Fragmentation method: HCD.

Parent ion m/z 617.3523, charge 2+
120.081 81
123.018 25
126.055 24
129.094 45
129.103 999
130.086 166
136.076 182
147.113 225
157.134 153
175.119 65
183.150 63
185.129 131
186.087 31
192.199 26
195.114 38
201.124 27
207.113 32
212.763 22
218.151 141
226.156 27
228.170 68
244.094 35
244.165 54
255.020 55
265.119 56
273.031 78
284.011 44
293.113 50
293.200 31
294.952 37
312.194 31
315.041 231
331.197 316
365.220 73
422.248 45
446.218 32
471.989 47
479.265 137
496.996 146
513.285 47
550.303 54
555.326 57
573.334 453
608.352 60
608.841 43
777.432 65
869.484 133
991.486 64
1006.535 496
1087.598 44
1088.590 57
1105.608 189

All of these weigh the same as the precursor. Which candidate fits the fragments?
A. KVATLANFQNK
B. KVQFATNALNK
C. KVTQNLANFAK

C - KVTQNLANFAK. Matching the b and y ions to the spectrum gives 5 for A, 5 for B and 11 for C.

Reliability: very high
Assigned peaks: 129.10 = y1-H2O+ | 1006.54 = y9+ | 147.11 = y1+ | 1105.61 = y10+ | 130.09 = y1-NH3+ | 218.15 = y2+ | 479.27 = y4+ | 869.48 = b8+ | 120.08 = imm(F) | 365.22 = y3+ | 228.17 = b2+ | 777.43 = y7+ | 608.35 = p-H2O++ | 1088.59 = y10-NH3+ | 550.30 = y5+ | 1087.60 = b10+ | 608.84 = p-NH3++ | 312.19 = b3-NH3+ | 201.12 = y2-NH3+